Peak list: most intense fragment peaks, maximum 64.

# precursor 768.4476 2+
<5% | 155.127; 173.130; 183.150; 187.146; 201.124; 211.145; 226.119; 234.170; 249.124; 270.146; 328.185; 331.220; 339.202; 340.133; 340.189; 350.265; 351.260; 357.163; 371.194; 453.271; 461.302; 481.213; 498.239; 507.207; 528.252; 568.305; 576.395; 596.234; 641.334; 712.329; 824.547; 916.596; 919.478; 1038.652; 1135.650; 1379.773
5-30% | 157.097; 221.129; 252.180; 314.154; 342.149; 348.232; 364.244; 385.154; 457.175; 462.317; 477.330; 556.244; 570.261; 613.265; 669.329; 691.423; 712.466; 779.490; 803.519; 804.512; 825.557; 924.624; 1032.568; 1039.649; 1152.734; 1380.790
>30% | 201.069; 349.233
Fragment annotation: {"a_2": 221.129, "b_2": 249.124, "y_3": 351.260, "b_4": 507.207, "y_7": 803.519, "y_8": 916.596}
Matches:
1. TFEEILPEIIISK[Label:2H(4)] (confidence 0.40)

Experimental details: The specimen is from Homo sapiens. Sample details: strain: HAP1; material: cells; dose: 5 µM; time: 4 hours; extract: diGly (ubiquitin remnant) peptide enrichment. Digestion of the proteins employed trypsin. Data were collected with HCD fragmentation on Q Exactive Plus.